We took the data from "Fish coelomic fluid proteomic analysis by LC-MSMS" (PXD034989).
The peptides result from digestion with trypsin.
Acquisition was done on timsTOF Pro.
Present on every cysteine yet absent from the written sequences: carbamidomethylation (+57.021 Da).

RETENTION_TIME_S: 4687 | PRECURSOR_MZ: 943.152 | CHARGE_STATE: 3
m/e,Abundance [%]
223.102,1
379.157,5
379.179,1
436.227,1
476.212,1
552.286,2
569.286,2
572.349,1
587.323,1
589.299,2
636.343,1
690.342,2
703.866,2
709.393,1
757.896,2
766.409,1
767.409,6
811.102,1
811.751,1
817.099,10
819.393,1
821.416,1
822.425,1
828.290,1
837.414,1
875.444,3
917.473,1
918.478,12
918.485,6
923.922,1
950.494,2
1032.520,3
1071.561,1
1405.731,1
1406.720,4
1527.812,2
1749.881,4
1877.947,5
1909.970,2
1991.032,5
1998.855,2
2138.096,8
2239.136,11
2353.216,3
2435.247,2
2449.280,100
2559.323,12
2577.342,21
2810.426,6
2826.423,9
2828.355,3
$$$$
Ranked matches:
#1 SYQPLTFIQTDKPIYNPGQTVNFR	0.99
Mods: none; Theoretical neutral mass: 2826.4341 Da; Intensity explained: 80%; Neutral mass: 2826.434 Da; Residues whose order the peaks leave open: S1-Y2, T10-D11, P13-Y15, G18-Q19, T20-V21, N22-R24
What each peak is: 379.157 = b3, 436.227 = y3, 476.212 = b4, 589.299 = b5, 636.343 = y5, 690.342 = b6, 767.409 = y13^2+, 817.099 = y21^3+, 819.393 = b7-H2O, 821.416 = y7, 822.425 = y7 iso1, 837.414 = b7, 875.444 = y15^2+, 918.478 = y8, 950.494 = b8, 1032.520 = y9, 1405.731 = y12, 1749.881 = y15, 1877.947 = y16, 1909.970 = b16, 1991.032 = y17, 2138.096 = y18, 2239.136 = y19, 2449.280 = y21, 2559.323 = y22-H2O, 2577.342 = y22